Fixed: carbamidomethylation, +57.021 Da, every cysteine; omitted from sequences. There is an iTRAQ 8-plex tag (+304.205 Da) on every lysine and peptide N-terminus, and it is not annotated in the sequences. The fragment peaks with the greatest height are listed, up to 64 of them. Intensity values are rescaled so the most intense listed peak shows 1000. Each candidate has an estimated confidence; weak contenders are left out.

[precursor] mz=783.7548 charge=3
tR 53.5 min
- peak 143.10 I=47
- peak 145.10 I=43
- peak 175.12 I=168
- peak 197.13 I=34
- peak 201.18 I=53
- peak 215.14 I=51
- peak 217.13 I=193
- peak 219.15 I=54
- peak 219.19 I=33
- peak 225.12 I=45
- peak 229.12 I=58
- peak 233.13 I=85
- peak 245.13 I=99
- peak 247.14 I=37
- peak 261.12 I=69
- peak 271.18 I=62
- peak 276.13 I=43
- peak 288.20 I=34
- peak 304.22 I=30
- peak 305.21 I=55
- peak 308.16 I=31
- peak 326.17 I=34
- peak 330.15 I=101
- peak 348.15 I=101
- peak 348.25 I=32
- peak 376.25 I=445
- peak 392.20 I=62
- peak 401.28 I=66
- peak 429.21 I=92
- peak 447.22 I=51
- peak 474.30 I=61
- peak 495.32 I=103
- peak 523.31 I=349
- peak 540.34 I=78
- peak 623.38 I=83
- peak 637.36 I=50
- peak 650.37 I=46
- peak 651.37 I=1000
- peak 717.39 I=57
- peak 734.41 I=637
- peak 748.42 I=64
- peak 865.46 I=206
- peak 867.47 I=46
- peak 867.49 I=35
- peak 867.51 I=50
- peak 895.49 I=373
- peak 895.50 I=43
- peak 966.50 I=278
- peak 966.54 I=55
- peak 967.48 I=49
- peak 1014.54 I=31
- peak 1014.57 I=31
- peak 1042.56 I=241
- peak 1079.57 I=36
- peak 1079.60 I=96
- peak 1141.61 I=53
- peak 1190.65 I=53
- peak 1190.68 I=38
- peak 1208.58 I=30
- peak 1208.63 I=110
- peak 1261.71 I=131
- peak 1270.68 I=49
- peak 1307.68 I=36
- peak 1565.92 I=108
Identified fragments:
  651.37 b3
  734.41 y6
  376.25 b1
  523.31 b2
  966.50 y8
  1042.56 b6
  865.46 y7
  217.13 internal PF-CO
  175.12 y1
  1208.63 y10
  495.32 a2
  330.15 internal TMP
  348.15 internal PYS
  245.13 internal PF
  1079.60 y9
  233.13 internal PY-CO
  623.38 a3
  261.12 internal PY
  748.42 b4
  392.20 internal PFF
  271.18 y2-NH3
  474.30 y4
  229.12 internal VE
  717.39 y6-NH3
  305.21 tag ion
  219.15 internal FV-CO
  1141.61 b7
  215.14 internal LT
  447.22 internal PYSV
  637.36 y5
  1270.68 b8
  895.50 b5
  276.13 internal FQ
  247.14 internal FV
  1307.68 y11
  288.20 y2
  197.13 internal LT-H2O
  348.25 a1
  1014.57 a6
Rank 1: AFQPFFVELTMPYSVIR
Estimated confidence: firm
Mods: only the fixed ones; Formula: C106[13C]7H169N24[15N]O27S; Calculated monoisotopic mass: 2348.2546 Da; Share of listed intensity explained: 77%; Bonds covered: 15 of 16; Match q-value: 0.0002; Source protein: Alpha-2-macroglobulin (A2M, A0ABI7YCN6); Observed mass: 2348.243 Da; Order not fixed by the main ion series: S14-V15

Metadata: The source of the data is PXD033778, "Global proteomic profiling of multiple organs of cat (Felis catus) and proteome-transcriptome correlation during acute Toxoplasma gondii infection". The sample originates from Felis catus. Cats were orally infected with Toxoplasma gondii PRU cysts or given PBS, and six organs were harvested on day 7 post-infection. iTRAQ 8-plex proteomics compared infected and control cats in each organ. Conditions of this sample: time: 7 days post-infection. Proteolysis was carried out with trypsin. Analysis was carried out on TripleTOF 5600.